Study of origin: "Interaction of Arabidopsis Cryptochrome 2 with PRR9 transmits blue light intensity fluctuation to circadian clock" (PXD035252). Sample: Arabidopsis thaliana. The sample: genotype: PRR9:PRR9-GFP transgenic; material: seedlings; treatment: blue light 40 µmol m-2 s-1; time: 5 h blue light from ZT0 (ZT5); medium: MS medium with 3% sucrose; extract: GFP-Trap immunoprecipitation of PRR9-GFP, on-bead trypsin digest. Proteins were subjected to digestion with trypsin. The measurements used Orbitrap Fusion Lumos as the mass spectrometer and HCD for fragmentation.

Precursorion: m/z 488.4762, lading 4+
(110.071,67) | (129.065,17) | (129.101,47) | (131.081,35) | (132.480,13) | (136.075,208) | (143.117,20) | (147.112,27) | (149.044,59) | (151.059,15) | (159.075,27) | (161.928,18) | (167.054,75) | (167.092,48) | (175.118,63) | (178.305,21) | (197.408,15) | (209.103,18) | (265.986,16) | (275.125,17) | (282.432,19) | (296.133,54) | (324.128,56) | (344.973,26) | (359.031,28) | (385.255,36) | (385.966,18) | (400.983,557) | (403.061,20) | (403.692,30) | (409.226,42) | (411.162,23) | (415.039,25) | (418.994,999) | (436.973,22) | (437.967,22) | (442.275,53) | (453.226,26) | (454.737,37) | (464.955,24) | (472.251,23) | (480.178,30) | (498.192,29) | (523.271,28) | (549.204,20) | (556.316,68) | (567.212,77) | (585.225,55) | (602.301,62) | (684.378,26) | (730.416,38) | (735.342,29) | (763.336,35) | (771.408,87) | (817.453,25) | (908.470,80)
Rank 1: [Carbamidomethyl]-HESSSYSAHHSQNGPIR
Match confidence: 50%
Competing matches: H[Carbamidomethyl]ESSSYSAHHSQNGPIR (confidence 20%); anything else (confidence 30%)
Too few site-determining ions to place the modification firmly.
Measured neutral mass: 1949.876 Da
Peak identities under the best match:
- 110.071: immonium H
- 136.075: immonium Y
- 167.092: a1
- 175.118: y1
- 296.133: a2
- 324.128: b2
- 385.255: y3
- 411.162: b3
- 442.275: y4
- 454.737: y8++
- 480.178: b4-H2O
- 498.192: b4
- 523.271: y9++
- 556.316: y5
- 567.212: b5-H2O
- 585.225: b5
- 602.301: y11++
- 684.378: y6
- 771.408: y7
- 908.470: y8